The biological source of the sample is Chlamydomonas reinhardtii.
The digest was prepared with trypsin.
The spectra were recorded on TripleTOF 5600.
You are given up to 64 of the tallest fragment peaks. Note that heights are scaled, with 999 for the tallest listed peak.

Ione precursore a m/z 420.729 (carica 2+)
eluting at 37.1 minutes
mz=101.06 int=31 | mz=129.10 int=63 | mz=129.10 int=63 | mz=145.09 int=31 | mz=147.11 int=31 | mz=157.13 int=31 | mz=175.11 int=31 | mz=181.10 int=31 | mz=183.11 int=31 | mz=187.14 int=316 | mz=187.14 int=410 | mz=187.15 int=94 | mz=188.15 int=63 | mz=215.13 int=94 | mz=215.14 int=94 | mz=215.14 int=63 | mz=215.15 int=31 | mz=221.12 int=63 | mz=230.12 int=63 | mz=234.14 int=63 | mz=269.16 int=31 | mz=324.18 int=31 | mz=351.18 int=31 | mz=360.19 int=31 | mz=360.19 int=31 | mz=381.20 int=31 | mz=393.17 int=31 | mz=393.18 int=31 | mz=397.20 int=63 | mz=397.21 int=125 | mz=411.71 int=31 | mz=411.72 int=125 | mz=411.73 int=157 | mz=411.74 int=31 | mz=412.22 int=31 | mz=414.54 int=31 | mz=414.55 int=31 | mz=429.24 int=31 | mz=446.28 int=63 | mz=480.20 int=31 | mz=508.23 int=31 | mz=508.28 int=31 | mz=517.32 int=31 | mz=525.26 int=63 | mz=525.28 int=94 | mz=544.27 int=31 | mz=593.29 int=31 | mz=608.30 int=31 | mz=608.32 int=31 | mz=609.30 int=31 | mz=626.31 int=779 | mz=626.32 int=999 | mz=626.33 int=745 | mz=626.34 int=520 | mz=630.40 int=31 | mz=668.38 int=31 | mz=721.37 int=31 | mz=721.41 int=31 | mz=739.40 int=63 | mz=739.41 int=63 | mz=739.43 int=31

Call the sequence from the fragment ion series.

Since the precursor at m/z 420.729 has charge 2+, its neutral mass is 839.443 Da.

y series from the C-terminal end, starting value H2O + H+ (19.018):
y1 147.11: +128.09 = K
y2 234.14: +87.03 = S
y3 397.21: +163.07 = Y
y4 525.26: +128.05 = Q
y5 626.32: +101.06 = T
y6 739.40: +113.08 = L/I
How far from the last y ion to MH+? 101.05 = T

The peptide TLTQYSK is the match, with a theoretical mass of 839.439 Da. Note that the steps do not separate L from I.

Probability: 99%
Fragment matches:
ion	m/z
y1-H2O+	129.10
y1+	147.11
a2+	187.14
b2+	215.14
y2+	234.14
y3+	397.21
parent-H2O++	411.72
int. TQYS	480.20
y4-NH3+	508.23
y4+	525.26
y5-H2O+	608.30
y5-NH3+	609.30
y5+	626.32
y6-H2O+	721.37
y6+	739.40